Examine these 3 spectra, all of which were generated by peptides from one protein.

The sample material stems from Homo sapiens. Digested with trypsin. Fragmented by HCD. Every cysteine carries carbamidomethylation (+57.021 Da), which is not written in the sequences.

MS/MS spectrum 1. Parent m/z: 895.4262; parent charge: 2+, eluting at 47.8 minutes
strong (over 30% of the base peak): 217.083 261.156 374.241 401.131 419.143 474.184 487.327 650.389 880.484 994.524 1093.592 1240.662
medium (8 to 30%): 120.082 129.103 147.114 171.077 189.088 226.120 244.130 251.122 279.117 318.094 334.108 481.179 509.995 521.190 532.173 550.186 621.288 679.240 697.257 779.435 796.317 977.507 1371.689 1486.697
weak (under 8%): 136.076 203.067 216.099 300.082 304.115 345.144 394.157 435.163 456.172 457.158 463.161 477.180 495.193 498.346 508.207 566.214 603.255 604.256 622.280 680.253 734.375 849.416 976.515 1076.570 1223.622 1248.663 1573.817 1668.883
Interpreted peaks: 994.524 y8, 1093.592 y9, 261.156 y2, 419.143 b4, 217.083 b2, 1240.662 y10, 374.241 y3, 401.131 b4-H2O, 650.389 y5, 487.327 y4, 880.484 y7, 679.240 b6-H2O, 550.186 b5, 189.088 a2, 334.108 int(SDM), 697.257 b6, 318.094 int(DSD), 129.103 y1-H2O, 779.435 y6, 532.173 b5-H2O, 244.130 y2-NH3, 977.507 y8-NH3, 120.082 immonium F, 279.117 int(MF), 796.317 b7, 147.114 y1, 481.179 int(SDMF), 1371.689 y11, 251.122 int(MF-CO), 304.115 b3, 976.515 y8-H2O, 203.067 int(DS), 1076.570 y9-NH3, 345.144 int(NTE), 508.207 int(NTEY), 216.099 int(NT), 300.082 int(DSD-H2O), 136.076 immonium Y
Match: TDSDMFVNTEYLINK
Match confidence: 0.99

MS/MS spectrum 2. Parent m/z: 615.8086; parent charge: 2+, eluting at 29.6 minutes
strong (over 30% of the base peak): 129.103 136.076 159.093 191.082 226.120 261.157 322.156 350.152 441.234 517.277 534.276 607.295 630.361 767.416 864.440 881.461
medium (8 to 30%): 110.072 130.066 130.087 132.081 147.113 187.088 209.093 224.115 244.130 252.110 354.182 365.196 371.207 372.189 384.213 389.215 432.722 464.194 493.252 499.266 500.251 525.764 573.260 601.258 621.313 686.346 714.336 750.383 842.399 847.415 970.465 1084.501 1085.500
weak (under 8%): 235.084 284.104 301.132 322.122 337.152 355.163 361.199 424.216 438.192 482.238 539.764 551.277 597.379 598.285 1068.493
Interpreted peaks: 881.461 y7, 322.156 a2, 136.076 immonium Y, 129.103 y1-H2O, 350.152 b2, 767.416 y6, 630.361 y5, 261.157 y2, 607.295 p-NH3^2+, 517.277 y4, 441.234 y7^2+, 534.276 y8^2+, 159.093 immonium W, 864.440 y7-NH3, 842.399 b6, 714.336 b5, 147.113 y1, 500.251 y4-NH3, 573.260 a4, 252.110 int(NH), 365.196 int(NHL), 970.465 b7, 372.189 y3-NH3, 525.764 y8-NH3^2+, 389.215 y3, 686.346 a5, 110.072 immonium H, 601.258 b4, 371.207 y3-H2O, 493.252 int(NHLQ), 130.087 y1-NH3, 499.266 y4-H2O, 244.130 y2-NH3, 432.722 y7-NH3^2+, 384.213 y6^2+, 750.383 y6-NH3, 224.115 int(NH-CO), 464.194 b3, 1084.501 b8, 551.277 int(WNHL), 301.132 b4^2+, 438.192 int(WNH)
Match: YWNHLQQNK
Match confidence: 0.99

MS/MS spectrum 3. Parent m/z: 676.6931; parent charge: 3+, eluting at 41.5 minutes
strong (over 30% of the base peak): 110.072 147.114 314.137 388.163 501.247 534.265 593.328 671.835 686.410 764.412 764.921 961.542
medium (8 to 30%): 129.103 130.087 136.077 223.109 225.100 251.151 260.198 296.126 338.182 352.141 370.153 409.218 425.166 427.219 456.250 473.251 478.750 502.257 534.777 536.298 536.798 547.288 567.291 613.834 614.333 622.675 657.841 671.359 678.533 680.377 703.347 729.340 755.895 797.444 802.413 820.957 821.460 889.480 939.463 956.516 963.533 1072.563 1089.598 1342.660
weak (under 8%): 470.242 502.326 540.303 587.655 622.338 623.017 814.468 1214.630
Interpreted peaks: 686.410 y6, 110.072 immonium H, 388.163 b3, 961.542 y8, 147.114 y1, 593.328 y15^3+, 671.835 b11^2+, 764.412 y13^2+, 534.265 b9^2+, 314.137 int(PSE), 501.247 b4, 427.219 int(PSEL), 614.333 b5, 370.153 b3-H2O, 821.460 y14^2+ 13C, 260.198 y2, 1342.660 b11, 130.087 y1-NH3, 820.957 y14^2+, 797.444 y7-NH3, 251.151 int(HL), 136.077 immonium Y, 1089.598 y9, 129.103 y1-H2O, 225.100 int(SH), 223.109 a2, 613.834 y10^2+, 622.675 y16^3+ 13C, 473.251 a4, 296.126 int(PSE-H2O), 338.182 int(SHL), 536.298 y9-H2O^2+, 939.463 b8, 889.480 y15^2+, 755.895 y13-NH3^2+, 802.413 b7, 1072.563 y9-NH3, 470.242 b8^2+, 814.468 y7, 540.303 int(PSELI), 622.338 y16^3+, 502.326 y4
Match: YSHLITSHQFQPSELIK
Match confidence: 0.99

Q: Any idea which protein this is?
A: Beta-1,3-galactosyltransferase 2 (B3GALT2, O43825).

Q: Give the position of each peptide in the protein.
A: TDSDMFVNTEYLINK (251-265), YSHLITSHQFQPSELIK (376-392), YWNHLQQNK (393-401).

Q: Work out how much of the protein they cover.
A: Residues covered: 41; residues in the protein: 422; coverage: 10%.